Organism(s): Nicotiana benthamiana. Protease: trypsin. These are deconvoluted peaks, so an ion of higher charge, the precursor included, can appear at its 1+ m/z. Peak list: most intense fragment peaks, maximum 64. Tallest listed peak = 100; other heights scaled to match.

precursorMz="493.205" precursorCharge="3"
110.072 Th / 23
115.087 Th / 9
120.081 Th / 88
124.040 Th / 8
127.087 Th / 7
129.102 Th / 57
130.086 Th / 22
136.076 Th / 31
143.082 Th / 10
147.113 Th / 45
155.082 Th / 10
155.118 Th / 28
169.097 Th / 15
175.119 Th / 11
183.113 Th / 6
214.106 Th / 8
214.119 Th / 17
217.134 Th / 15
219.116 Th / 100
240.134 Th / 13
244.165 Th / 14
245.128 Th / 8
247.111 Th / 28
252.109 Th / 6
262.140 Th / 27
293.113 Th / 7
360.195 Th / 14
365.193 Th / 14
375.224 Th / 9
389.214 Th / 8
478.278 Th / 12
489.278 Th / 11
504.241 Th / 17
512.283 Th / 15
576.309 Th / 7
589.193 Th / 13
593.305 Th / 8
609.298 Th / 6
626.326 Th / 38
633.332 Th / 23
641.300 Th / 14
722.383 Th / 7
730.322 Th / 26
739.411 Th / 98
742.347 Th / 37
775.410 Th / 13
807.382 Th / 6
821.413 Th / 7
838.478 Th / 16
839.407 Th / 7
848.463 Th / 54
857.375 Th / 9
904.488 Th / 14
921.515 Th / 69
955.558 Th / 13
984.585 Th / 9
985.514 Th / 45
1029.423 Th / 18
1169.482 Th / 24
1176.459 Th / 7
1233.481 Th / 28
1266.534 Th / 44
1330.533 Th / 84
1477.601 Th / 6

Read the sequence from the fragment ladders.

Since the precursor at m/z 493.205 has charge 3+, its neutral mass is 1476.593 Da.

From a start of water plus a proton (19.018), the y ions read from the C-terminal end:
y1 147.113: +128.095 = K
y3 389.214: +242.101 = possibly N + Q
y4 504.241: +115.027 = D
y5 641.300: +137.059 = H
y6 742.347: +101.047 = T
y7 857.375: +115.028 = D
y9 1029.423: +172.048 = possibly D + G
y10 1176.459: +147.036 = M(+15.99)
y11 1233.481: +57.022 = G
y12 1330.533: +97.052 = P
Gap between the last y ion and the whole peptide (MH+): 147.07 = F

What the steps support is FPGM[+15.9949][172.048]DTHD[242.101]K; they leave the rest open.

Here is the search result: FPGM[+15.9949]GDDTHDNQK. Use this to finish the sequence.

Gap 172.048 -> GD (172.048)
Gap 242.101 -> NQ (242.102)
Calculated mass 1476.594 Da; observed 1476.593 Da.

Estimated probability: 0.99
What each peak is:
| m/z | ion |
|---|---|
| 110.072 | imm(H) |
| 120.081 | imm(F) |
| 129.102 | y1-H2O |
| 130.086 | y1-NH3 |
| 147.113 | y1 |
| 217.134 | a2 |
| 245.128 | b2 |
| 389.214 | y3 |
| 504.241 | y4 |
| 589.193 | int(PGM[+15.9949]GDD) |
| 641.300 | y5 |
| 742.347 | y6 |
| 857.375 | y7 |
| 1029.423 | y9 |
| 1169.482 | y11-CH4SO |
| 1176.459 | y10 |
| 1233.481 | y11 |
| 1266.534 | y12-CH4SO |
| 1330.533 | y12 |
| 1477.601 | prec |